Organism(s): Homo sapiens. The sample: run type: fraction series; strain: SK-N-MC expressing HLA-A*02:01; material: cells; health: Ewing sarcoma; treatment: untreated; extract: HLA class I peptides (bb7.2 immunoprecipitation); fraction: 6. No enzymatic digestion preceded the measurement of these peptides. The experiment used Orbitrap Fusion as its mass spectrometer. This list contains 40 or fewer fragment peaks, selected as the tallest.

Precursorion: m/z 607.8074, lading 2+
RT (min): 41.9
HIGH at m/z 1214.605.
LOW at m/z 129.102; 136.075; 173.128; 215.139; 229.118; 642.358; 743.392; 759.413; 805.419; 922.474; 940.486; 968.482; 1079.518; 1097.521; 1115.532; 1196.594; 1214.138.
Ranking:
1. ELDRKYYEV - 90%
PTMs: none
Backbone bonds with an ion: 4 of 8
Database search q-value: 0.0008
Residues whose order the peaks leave open: E1-K5
Explained peaks: precursor = 1214.605, immonium Y = 136.075, b(8) = 1097.521, b(7) = 968.482, b(6) = 805.419, y(2)-H2O = 229.118, a(2) = 215.139, b(8)-H2O = 1079.518, b(5) = 642.358, a(7) = 940.486